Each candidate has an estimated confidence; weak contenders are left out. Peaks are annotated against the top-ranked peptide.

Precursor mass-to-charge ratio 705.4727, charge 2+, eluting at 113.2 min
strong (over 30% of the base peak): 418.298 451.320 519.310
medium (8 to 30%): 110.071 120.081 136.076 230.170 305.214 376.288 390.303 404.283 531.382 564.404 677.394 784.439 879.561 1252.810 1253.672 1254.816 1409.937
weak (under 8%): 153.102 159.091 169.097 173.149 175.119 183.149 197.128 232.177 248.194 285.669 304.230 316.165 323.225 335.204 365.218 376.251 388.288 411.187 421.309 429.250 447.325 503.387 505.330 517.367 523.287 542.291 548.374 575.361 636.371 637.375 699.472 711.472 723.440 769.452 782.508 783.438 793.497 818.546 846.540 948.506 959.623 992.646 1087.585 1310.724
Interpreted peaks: y1 +K[TMTpro] (451.320), y2 +L (564.404), y3 +F (711.472), y4 +A (782.508), y5 +P (879.561), y6 +L (992.646), b1 +[TMTpro]-L (418.298), b2 +L (531.382), b4 +PA (699.472), b5 +F (846.540), b6 +L (959.623), a1 (390.303), a2 (503.387), a5 (818.546), p (1409.937), internal-PAF (316.165), internal-LPAF (429.250), immonium F (120.081), cleaved tag (305.214)
Interpretation: [TMTpro]-LLPAFLK[TMTpro], firm
Mods: a TMTpro tag on the N-terminus and a TMTpro tag on K7; Molecular formula: C57[13C]14H118N10[15N]4O14; Intensity explained: 43%; Backbone bonds with an ion: 6 of 6; Taxon: Mus musculus; Residues whose order the peaks leave open: none

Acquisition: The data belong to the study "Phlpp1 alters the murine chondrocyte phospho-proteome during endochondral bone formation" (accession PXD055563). Species: Mus musculus. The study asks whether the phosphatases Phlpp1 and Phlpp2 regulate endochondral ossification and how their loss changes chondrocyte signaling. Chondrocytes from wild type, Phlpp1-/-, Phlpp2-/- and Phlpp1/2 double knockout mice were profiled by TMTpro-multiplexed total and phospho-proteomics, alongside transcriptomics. Conditions of this sample: material: chondrocytes; extract: total protein (unenriched); fraction: 08. Protease used: trypsin. The instrument was Orbitrap Fusion Lumos.